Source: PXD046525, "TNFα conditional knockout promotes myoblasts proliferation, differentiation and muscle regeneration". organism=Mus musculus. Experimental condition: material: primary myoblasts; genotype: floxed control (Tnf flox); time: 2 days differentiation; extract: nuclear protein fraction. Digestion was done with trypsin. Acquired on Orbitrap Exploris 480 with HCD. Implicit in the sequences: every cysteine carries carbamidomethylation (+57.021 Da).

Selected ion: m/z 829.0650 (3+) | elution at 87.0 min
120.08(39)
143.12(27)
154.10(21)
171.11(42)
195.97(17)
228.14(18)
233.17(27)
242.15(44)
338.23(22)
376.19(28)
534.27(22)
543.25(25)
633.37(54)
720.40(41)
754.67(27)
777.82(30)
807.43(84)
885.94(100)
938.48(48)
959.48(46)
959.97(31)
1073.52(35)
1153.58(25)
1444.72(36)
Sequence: IFDWVEANLDESQMSSPTFLR (0.90)
Share of listed intensity explained: 39%
Bond coverage: 6 of 20
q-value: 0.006
From protein: Eukaryotic translation initiation factor 4 gamma 3 (Eif4g3, Q80XI3)
Position in protein: 1438-1458
Taxon: Mus musculus
Order not fixed by the main ion series: I1-D3, W4-E11, S12-Q13, P17-R21
Marked peaks: 633.37 (y5); 720.40 (y6); 807.43 (y7); 938.48 (y8); 1153.58 (y10); 376.19 (b3); 233.17 (a2); 120.08 (imm. F)